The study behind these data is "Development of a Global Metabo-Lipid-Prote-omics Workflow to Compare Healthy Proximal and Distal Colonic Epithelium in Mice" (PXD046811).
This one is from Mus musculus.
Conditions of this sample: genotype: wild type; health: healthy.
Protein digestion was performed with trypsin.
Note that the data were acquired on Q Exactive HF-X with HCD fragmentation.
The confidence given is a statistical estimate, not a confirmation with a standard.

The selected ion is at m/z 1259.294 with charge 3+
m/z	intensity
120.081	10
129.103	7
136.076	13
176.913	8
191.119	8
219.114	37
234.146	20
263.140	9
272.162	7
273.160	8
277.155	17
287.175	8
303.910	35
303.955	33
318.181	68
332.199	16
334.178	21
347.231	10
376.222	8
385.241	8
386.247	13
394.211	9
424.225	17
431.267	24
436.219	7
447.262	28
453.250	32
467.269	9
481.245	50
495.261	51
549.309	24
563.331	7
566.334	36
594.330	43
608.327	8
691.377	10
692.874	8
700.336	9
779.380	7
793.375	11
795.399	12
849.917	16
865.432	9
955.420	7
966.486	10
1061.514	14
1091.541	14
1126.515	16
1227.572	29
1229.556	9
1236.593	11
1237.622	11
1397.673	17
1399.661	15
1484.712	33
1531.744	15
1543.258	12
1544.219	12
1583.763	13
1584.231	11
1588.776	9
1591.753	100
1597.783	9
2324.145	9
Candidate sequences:
- FAVYLPPQAESGKC[Carbamidomethyl]PALYWLSGLTC[Carbamidomethyl]TEQNFISK, probability 90%
Chemical formula: C173H259N41O50S2; Intensity explained: 62%; Bond coverage: 14 of 32; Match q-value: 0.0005; Species: Mus musculus; Measured neutral mass: 3774.860 Da
Annotation:
mz,ion
120.08,immonium F
129.10,y1-H2O
136.08,immonium Y
191.12,a2
219.11,b2
234.15,y2
263.14,VY internal
272.16,GLT internal
277.16,YL internal
318.18,b3
334.18,AVY internal
347.23,y3
376.22,VYL internal
394.21,PPQA internal
424.23,y7-H2O(2+)
447.26,AVYL internal
453.25,a4
481.25,b4
566.33,a5
594.33,b5
691.38,b6
849.92,b16-H2O(2+)
865.43,y7
966.49,y8
1126.52,y9
1227.57,y10
1397.67,y12
1484.71,y13
1531.74,b14-NH3
1543.26,y27(2+)
1591.75,y28(2+)
1597.78,y14